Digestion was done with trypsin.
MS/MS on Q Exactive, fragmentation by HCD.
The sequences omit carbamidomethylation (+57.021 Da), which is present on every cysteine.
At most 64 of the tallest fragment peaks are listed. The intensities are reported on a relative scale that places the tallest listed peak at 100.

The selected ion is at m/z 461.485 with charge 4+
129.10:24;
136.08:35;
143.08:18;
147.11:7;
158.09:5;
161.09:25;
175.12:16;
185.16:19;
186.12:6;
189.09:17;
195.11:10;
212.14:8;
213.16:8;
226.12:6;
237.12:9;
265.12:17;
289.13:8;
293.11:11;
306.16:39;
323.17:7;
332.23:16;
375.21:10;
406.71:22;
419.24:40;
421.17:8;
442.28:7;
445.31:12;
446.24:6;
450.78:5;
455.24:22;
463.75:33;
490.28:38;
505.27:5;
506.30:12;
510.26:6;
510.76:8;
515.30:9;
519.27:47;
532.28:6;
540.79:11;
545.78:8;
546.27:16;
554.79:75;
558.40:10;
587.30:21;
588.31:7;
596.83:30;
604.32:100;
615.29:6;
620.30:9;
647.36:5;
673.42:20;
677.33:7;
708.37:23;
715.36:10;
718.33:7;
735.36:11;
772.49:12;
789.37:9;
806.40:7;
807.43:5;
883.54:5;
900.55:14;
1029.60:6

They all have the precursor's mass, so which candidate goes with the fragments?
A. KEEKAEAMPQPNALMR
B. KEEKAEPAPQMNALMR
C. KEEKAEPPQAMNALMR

Selected: C, KEEKAEPPQAMNALMR. The b and y ions that match come to 9 for A, 11 for B and 14 for C.

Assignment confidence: 0.99
Fragment ions: {"175.12": "y(1)+", "306.16": "y(2)+", "419.24": "y(3)+", "490.28": "y(4)+", "604.32": "y(5)+", "735.36": "y(6)+", "806.40": "y(7)+", "715.36": "b(6)+", "406.71": "b(7)++", "455.24": "b(8)++", "519.27": "b(9)++", "554.79": "b(10)++", "620.30": "b(11)++", "677.33": "b(12)++", "158.09": "y(1)-NH3+", "289.13": "y(2)-NH3+", "587.30": "y(5)-NH3+", "718.33": "y(6)-NH3+", "789.37": "y(7)-NH3+", "510.26": "b(9)-H2O++", "510.76": "b(9)-NH3++", "545.78": "b(10)-H2O++", "546.27": "b(10)-NH3++", "195.11": "int. PP", "226.12": "int. PQ", "323.17": "int. PPQ"}